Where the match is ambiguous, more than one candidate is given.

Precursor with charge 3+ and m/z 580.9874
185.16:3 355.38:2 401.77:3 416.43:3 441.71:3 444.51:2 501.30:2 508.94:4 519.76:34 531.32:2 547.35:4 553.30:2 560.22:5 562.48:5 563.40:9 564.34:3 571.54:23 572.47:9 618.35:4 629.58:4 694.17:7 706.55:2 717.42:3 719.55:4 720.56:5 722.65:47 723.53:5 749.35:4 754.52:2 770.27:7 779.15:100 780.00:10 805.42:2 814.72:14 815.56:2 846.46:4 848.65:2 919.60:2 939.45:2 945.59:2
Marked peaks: y5 = 562.48 | y9++ = 508.94 | y11++ +IQ = 629.58 | y12++ +E = 694.17 | y13++ +G = 722.65 | y14++ +I = 779.15 | y14+++ = 519.76 | y15++ +A = 814.72 | b2 +LA = 185.16 | b4 +IG = 355.38
Hits: {"LAIGEIQQPNDLSSKK": "99%"}
Monoisotopic mass: 1739.9418 Da
Share of listed intensity explained: 62%
Cleavages seen: 7 of 15
Measured neutral mass: 1739.940 Da
Stretches of unproven order: I6-Q7, Q8-D11, L12-K16

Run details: The study's record names Bathymodiolus thermophilus and Bathymodiolus azoricus. Conditions of this sample: material: gill tissue. The peptides result from digestion with trypsin. Fragment masses are of low resolution, good to about 0.5 m/z.